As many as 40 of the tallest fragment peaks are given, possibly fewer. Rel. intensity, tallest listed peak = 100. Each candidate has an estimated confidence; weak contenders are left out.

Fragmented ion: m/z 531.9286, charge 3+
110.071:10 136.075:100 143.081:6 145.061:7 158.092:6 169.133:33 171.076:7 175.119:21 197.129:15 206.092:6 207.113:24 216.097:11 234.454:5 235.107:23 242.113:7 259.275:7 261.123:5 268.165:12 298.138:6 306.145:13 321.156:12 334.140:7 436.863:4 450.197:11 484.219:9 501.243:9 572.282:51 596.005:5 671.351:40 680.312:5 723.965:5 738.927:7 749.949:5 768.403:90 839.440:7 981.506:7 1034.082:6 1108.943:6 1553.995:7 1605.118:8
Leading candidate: SGAYAYAAAPVAYYR [0.99]
Formula: C75H104N18O21
Calculated mass: 1592.7623 Da
Mass error: +1.0 ppm
Intensity explained: 81%
Bonds covered: 10 of 14
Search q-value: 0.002
Protein's organism: Mytilus galloprovincialis
Order taken from the database: S1-G2, Y4-A5
Fragment ions:
  136.075 imm Y
  768.403 y6
  572.282 y4
  671.351 y5
  169.133 int PV-CO
  207.113 int AY-CO
  235.107 int AY
  175.119 y1
  197.129 int PV
  306.145 int AYA
  268.165 int APV
  321.156 y2-NH3
  216.097 b3
  450.197 b5
  484.219 y3-NH3
  501.243 y3
  145.061 b2
  839.440 y7
  981.506 y9
  143.081 int AA
  158.092 y1-NH3

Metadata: The sample derives from Mytilus galloprovincialis. Recorded for this sample: run type: fraction series; material: gills; mixed conditions: control, solvent control (acetone) and TDCPP 10 µg/L at 7 and 28 days; extract: high pH reversed-phase peptide fraction; fraction: fraction 2. The proteins underwent trypsin digestion. The spectra were recorded on LTQ Orbitrap Elite.